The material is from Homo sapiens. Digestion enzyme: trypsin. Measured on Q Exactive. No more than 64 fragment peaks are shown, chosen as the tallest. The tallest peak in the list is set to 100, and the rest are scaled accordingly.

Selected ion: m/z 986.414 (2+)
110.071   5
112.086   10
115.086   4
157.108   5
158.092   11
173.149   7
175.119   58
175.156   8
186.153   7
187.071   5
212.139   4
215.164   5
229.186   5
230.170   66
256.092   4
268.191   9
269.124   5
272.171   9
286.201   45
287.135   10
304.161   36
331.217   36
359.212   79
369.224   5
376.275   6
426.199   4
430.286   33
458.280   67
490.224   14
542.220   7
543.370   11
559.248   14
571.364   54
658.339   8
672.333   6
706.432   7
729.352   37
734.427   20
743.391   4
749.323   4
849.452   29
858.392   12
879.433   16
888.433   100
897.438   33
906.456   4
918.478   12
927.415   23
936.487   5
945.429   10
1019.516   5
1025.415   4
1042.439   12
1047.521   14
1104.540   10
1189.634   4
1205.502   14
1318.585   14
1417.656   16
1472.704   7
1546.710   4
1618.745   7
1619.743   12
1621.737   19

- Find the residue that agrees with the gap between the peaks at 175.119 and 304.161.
  Observed difference: 129.042. Matching residue: glutamate (E). Residue mass: 129.043.

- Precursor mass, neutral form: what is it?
  1970.813 Da; that is (m/z − 1.00728) times 2.

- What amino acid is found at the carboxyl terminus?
  Arginine, i.e. R.

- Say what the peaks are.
  112.086,immonium R-NH3
157.108,y1-H2O+
158.092,y1-NH3+
175.119,y1+
187.071,int EG
230.170,cleaved tag
287.135,y2-NH3+
304.161,y2+
331.217,a1+
359.212,b1+
430.286,a2+
458.280,b2+
490.224,y4+
543.370,a3+
559.248,y5-H3PO4+
571.364,b3+
672.333,y6-H3PO4+
706.432,a4+
729.352,y7-H3PO4+
734.427,b4+
849.452,b5+
858.392,y8-H3PO4+
918.478,b6-H3PO4+
1047.521,b7-H3PO4+
1104.540,b8-H3PO4+

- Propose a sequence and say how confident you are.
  {"(+229.16)-EVLYDS(+79.97)EGLS(+79.97)GEER": 0.99}

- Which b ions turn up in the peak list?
  b1, b2, b3, b4 and b5.

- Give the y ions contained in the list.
  y1, y2 and y4.